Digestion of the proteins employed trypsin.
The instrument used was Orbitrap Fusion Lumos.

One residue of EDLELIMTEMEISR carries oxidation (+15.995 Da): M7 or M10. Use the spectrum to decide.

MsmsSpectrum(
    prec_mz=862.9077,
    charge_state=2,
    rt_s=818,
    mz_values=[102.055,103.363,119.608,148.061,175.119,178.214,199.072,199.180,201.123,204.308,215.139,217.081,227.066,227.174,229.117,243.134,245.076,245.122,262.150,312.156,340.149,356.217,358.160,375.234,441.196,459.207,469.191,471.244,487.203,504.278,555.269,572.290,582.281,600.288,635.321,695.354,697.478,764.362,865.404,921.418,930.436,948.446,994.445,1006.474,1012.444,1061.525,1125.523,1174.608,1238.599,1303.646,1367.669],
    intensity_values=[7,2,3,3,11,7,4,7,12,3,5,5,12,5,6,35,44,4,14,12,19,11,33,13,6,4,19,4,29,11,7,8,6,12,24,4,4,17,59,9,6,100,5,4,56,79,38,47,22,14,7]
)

Localization to M7 is in line with y5 at 635.321, y6 at 764.362 and y7 at 865.404; localization to M10 is not. The modification sits at M7, so the peptide is EDLELIM(+15.99)TEMEISR.

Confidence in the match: 0.99
Fragment matches: a1 at 102.055 | y1 at 175.119 | int LI-CO at 199.180 | int IS at 201.123 | int LE-CO at 215.139 | a2 at 217.081 | b2-H2O at 227.066 | int LI at 227.174 | int DL at 229.117 | int LE at 243.134 | b2 at 245.076 | y2-NH3 at 245.122 | y2 at 262.150 | b3-H2O at 340.149 | int LEL at 356.217 | b3 at 358.160 | y3 at 375.234 | a4 at 459.207 | b4-H2O at 469.191 | int DLEL at 471.244 | b4 at 487.203 | y4 at 504.278 | a5 at 572.290 | b5-H2O at 582.281 | b5 at 600.288 | y5 at 635.321 | b6-H2O at 695.354 | y6 at 764.362 | y7 at 865.404 | y8-CH4SO at 948.446 | y8-H2O at 994.445 | y8 at 1012.444 | y9-CH4SO at 1061.525 | y9 at 1125.523 | y10-CH4SO at 1174.608 | y10 at 1238.599 | y11 at 1367.669